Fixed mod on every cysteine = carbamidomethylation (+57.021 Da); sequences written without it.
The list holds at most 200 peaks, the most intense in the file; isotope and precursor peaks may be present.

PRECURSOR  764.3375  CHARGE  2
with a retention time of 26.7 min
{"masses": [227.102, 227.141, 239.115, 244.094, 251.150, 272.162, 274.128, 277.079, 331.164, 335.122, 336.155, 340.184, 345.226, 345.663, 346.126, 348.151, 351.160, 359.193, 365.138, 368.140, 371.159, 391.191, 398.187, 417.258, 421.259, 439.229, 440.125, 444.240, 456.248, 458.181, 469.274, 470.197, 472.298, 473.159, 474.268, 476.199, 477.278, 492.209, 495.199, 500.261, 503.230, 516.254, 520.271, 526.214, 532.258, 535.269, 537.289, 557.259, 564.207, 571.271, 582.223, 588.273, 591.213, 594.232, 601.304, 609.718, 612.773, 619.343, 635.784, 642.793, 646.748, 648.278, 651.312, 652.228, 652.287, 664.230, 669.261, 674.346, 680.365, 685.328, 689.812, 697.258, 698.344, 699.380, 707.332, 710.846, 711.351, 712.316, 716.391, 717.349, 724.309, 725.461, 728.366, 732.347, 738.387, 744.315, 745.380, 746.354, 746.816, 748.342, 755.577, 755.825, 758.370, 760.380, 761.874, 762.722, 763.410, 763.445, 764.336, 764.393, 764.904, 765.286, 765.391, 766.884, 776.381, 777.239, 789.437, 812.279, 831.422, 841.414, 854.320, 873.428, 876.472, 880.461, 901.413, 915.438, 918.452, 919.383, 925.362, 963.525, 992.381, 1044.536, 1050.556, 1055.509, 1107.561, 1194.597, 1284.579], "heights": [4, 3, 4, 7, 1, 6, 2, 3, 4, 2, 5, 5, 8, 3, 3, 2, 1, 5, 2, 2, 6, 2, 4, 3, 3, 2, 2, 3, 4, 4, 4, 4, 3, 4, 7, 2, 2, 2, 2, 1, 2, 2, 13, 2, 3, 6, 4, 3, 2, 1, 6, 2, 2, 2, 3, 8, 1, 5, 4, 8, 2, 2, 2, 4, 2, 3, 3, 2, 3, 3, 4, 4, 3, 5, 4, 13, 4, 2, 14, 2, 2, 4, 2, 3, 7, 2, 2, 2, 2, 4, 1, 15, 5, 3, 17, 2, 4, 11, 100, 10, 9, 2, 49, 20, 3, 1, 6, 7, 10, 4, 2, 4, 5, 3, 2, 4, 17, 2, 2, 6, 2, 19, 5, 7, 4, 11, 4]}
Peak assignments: 345.226 (y3), 474.268 (y4), 716.391 (y6), 831.422 (y7), 918.452 (y8), 1055.509 (y9), 1284.579 (y11), 642.793 (y11^2+), 244.094 (b2), 473.159 (b4), 697.258 (b6), 812.279 (b7), 925.362 (b8), 901.413 (y8-17), 669.261 (a6), 755.825 (parent-17^2+), 764.336 (parent^2+)
Ranking:
  DQNDHSDLEEGIR (0.99)
Calculated monoisotopic mass: 1526.6597 Da; Mass error: +0.5 ppm; Explained intensity: 31%; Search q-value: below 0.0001; Precursor neutral mass: 1526.660 Da

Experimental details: Sample origin: Arabidopsis thaliana. The sample: extract: IgG bead affinity purification, in-gel tryptic digest. Digestion: trypsin. The data come from maXis.